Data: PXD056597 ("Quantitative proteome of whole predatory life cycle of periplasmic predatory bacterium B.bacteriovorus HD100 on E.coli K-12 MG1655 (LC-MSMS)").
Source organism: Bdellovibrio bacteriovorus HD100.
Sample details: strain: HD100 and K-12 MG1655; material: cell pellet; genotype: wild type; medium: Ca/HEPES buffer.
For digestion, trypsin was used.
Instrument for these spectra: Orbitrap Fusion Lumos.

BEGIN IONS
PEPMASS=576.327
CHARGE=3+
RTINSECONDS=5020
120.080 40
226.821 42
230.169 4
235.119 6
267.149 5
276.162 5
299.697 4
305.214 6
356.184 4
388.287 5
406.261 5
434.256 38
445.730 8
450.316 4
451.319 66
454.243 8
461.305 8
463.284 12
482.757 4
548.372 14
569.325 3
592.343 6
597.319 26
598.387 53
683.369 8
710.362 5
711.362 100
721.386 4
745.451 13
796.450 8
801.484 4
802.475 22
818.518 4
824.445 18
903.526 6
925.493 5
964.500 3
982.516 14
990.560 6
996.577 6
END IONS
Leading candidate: (tmtpro)-EYNLTGFFK(tmtpro) [firm, 99%]
Explained intensity: 73% | Backbone bonds with an ion: 8 of 8 | Measured neutral mass: 1725.959 Da | Residues whose order the peaks leave open: none
Annotated peaks: 120.080 is F immonium; 299.697 is y2 2+; 305.214 is intact tag; 406.261 is a1; 434.256 is b1; 451.319 is y1; 569.325 is a2; 597.319 is b2; 598.387 is y2; 683.369 is a3; 711.362 is b3; 745.451 is y3; 796.450 is a4; 802.475 is y4; 824.445 is b4; 903.526 is y5; 925.493 is b5; 964.500 is b6-H2O; 982.516 is b6